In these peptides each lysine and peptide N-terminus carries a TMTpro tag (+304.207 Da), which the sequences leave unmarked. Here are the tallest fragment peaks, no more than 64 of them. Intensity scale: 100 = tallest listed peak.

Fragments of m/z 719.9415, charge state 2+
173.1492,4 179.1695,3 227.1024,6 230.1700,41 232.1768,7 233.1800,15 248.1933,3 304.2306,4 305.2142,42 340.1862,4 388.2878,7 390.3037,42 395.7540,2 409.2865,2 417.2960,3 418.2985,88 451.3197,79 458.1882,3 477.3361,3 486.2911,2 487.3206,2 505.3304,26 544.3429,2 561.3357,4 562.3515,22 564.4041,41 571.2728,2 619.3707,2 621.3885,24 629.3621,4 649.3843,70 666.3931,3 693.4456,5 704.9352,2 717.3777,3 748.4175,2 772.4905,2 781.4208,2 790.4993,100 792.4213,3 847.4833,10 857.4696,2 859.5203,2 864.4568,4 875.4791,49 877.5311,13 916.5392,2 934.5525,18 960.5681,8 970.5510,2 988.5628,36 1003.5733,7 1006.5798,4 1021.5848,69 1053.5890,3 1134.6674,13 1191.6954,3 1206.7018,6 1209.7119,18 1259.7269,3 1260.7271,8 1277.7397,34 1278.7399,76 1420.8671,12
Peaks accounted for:
  227.1024 int. PE
  305.2142 tag ion
  340.1862 int. PEI
  390.3037 a1+
  395.7540 y4++
  418.2985 b1+
  451.3197 y1+
  477.3361 a2+
  487.3206 b2-H2O+
  505.3304 b2+
  544.3429 b3-H2O+
  562.3515 b3+
  564.4041 y2+
  621.3885 a4+
  649.3843 b4+
  693.4456 y3+
  772.4905 y4-H2O+
  790.4993 y4+
  847.4833 a6+
  857.4696 b6-H2O+
  859.5203 y5-H2O+
  875.4791 b6+
  877.5311 y5+
  916.5392 y6-H2O+
  934.5525 y6+
  960.5681 a7+
  970.5510 b7-H2O+
  988.5628 b7+
  1003.5733 y7-H2O+
  1021.5848 y7+
Putative peptide: ISGSPEIK
Est. probability: 0.99
Formula: C52[13C]14H113N11[15N]4O19
Calculated mass: 1437.8688 Da
Precursor mass error: -0.3 ppm
Backbone bonds with an ion: 7 of 7
Residues whose order the peaks leave open: none

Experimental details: Material from Mus musculus was analysed. Sample conditions: strain: C57BL/6J; genotype: wild type; mixed in run: ages 6, 15, 24 and 30 months. Peptides were generated by digestion with trypsin. MS instrument: Orbitrap Fusion Lumos.